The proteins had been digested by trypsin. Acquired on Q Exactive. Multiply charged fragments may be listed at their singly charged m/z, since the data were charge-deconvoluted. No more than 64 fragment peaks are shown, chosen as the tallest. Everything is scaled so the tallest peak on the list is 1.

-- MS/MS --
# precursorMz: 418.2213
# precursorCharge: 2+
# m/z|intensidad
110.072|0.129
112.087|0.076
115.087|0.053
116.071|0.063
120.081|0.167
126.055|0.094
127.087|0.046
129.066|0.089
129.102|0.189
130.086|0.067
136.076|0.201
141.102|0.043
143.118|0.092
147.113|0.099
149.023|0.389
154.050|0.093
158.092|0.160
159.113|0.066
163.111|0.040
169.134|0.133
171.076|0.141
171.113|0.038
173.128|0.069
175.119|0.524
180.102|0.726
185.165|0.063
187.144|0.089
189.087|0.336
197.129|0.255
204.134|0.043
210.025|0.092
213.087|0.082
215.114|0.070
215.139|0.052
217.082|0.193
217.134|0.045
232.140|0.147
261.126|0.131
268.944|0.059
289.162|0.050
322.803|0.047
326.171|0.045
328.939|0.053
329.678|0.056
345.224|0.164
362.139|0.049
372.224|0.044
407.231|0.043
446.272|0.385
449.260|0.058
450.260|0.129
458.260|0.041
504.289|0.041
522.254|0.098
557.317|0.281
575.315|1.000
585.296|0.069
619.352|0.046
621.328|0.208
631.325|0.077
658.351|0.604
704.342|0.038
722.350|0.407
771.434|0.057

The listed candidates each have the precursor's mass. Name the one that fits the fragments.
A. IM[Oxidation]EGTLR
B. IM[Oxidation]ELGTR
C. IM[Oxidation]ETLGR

It's C: IM[Oxidation]ETLGR. The b and y ion matches total 5 for A, 5 for B and 7 for C.

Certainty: 99%
Annotation: immonium R-NH3 (112.087), y1-NH3 (158.092), y1 (175.119), b2-CH4SO (197.129), y2-NH3 (215.114), y2 (232.140), b2 (261.126), b3-CH4SO (326.171), y3 (345.224), y4 (446.272), y5 (575.315), y6-CH4SO (658.351), y6-H2O (704.342), y6 (722.350)